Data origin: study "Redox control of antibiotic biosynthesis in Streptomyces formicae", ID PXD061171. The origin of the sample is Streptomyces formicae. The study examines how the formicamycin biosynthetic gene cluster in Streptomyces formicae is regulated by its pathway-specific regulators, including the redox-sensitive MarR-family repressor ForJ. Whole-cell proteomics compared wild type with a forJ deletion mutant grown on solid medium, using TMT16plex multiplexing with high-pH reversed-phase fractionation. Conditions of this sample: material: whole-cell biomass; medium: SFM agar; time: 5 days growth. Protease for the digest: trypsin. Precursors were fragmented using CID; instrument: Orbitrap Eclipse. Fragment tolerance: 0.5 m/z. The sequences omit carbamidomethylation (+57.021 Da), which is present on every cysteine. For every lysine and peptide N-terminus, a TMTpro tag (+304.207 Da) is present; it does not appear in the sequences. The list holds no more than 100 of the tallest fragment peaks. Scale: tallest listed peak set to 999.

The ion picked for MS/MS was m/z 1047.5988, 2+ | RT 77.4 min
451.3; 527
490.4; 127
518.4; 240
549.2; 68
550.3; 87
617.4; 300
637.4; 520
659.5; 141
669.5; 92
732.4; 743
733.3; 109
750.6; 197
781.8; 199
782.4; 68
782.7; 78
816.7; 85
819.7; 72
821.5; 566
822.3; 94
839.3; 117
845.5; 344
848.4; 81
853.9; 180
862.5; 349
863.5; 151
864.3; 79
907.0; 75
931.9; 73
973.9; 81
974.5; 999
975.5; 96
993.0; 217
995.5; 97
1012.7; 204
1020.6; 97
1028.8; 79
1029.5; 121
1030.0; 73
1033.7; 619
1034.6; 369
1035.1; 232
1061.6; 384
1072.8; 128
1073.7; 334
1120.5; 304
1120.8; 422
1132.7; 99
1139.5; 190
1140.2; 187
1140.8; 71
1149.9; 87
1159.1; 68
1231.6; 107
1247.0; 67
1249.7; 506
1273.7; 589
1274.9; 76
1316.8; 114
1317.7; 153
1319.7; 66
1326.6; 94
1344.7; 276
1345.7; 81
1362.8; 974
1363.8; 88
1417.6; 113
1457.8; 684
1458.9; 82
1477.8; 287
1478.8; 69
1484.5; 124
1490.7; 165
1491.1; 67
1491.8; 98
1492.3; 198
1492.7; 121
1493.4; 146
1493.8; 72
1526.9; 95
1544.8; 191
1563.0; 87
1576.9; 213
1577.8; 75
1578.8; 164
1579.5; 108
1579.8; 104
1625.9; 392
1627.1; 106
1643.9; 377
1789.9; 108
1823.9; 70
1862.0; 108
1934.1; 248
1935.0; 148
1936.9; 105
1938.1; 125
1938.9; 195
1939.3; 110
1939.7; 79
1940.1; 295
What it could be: {"GGVVDLESPDAISVK": "confident"}
PTMs: only the fixed ones
Chemical formula: C80[13C]14H158N18[15N]4O30
Error: -1.7 ppm
Bonds covered: 11 of 14
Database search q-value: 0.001
Protein match: Trypsin-like protease (KY5_1984c, A0A291Q5W9)
Position in protein: 106-120
Species: Streptomyces formicae
Measured neutral mass: 2093.183 Da
Termini: one end was not made by the enzyme
Residues the ladder does not order: G1-V3, P9-D10
Marked peaks: 451.3: y1+ | 550.3: y2+ | 637.4: y3+ | 750.6: y4+ | 821.5: y5+ | 1033.7: y7+ | 1120.8: y8+ | 1249.7: y9+ | 1362.8: y10+ | 1477.8: y11+ | 1576.9: y12+ | 518.4: b3+ | 617.4: b4+ | 732.4: b5+ | 845.5: b6+ | 974.5: b7+ | 1061.6: b8+ | 1273.7: b10+ | 1344.7: b11+ | 1457.8: b12+ | 1544.8: b13+ | 1643.9: b14+ | 1140.8: b9-H2O+ | 1326.6: b11-H2O+ | 1526.9: b13-H2O+ | 1625.9: b14-H2O+ | 490.4: a3+ | 733.3: b5+ M+1 | 975.5: b7+ M+1 | 1034.6: y7+ M+1 | 1345.7: b11+ M+1 | 1363.8: y10+ M+1 | 1458.9: b12+ M+1 | 1478.8: y11+ M+1 | 1577.8: y12+ M+1 | 1627.1: b14-H2O+ M+1